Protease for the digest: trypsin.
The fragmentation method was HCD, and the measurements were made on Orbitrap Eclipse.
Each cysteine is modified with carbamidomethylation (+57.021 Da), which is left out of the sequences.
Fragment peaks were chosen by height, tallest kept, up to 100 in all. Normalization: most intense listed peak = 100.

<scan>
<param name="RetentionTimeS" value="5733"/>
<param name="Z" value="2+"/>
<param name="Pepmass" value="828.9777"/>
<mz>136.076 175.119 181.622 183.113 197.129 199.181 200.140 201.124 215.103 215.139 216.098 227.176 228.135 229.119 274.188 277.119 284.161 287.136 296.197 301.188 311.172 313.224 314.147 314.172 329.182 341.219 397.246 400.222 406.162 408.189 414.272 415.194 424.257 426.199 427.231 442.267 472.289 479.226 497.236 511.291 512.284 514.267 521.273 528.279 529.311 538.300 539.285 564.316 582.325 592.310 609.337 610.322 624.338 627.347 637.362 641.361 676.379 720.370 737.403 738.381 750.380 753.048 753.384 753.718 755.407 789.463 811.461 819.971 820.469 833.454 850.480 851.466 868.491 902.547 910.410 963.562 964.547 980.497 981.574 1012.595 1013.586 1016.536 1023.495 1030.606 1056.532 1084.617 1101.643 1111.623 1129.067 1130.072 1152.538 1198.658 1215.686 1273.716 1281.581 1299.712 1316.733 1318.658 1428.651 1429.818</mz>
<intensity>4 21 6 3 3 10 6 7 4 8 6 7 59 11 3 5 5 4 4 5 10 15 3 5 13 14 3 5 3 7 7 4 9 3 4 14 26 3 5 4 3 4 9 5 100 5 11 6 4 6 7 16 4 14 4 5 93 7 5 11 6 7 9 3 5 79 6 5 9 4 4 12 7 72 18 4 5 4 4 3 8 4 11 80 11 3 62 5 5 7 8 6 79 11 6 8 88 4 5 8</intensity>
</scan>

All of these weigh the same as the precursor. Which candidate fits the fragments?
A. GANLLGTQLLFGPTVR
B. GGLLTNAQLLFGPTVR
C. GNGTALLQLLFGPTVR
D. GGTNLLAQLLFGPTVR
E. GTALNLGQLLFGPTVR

Answer: B
b and y ions matched to peaks: 12 for A, 19 for B, 13 for C, 14 for D and 12 for E.

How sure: 99%
Identified fragments:
m/z 175.119: y1
m/z 183.113: int. TV-H2O
m/z 197.129: int. LT-H2O
m/z 199.181: int. LL-CO
m/z 200.140: a3
m/z 201.124: int. TV
m/z 215.139: int. LT
m/z 216.098: int. TN
m/z 227.176: int. LL
m/z 228.135: b3
m/z 274.188: y2
m/z 287.136: int. TNA
m/z 311.172: int. LTN-H2O
m/z 313.224: a4
m/z 314.147: int. NAQ
m/z 329.182: int. LTN
m/z 341.219: b4
m/z 400.222: int. LTNA
m/z 414.272: a5
m/z 415.194: int. TNAQ
m/z 424.257: b5-H2O
m/z 427.231: int. NAQL
m/z 442.267: b5
m/z 472.289: y4
m/z 512.284: y5-NH3
m/z 529.311: y5
m/z 538.300: b6-H2O
m/z 539.285: b6-NH3
m/z 609.337: b7-H2O
m/z 610.322: b7-NH3
m/z 627.347: b7
m/z 676.379: y6
m/z 738.381: b8-NH3
m/z 755.407: b8
m/z 789.463: y7
m/z 819.971: precursor-H2O++
m/z 820.469: precursor-NH3++
m/z 850.480: b9-H2O
m/z 851.466: b9-NH3
m/z 868.491: b9
m/z 902.547: y8
m/z 963.562: b10-H2O
m/z 964.547: b10-NH3
m/z 981.574: b10
m/z 1012.595: y9-H2O
m/z 1013.586: y9-NH3
m/z 1030.606: y9
m/z 1084.617: y10-NH3
m/z 1101.643: y10
m/z 1111.623: b11-NH3
m/z 1198.658: y11-NH3
m/z 1215.686: y11
m/z 1299.712: y12-NH3
m/z 1316.733: y12
m/z 1429.818: y13
Probably co-isolated: VEFEELCADLFER/2 at m/z 828.88, with b2 229.119, y4 564.316, y6 750.380, y7 910.410, y8 1023.495, y9 1152.538, y10 1281.581, y11 1428.651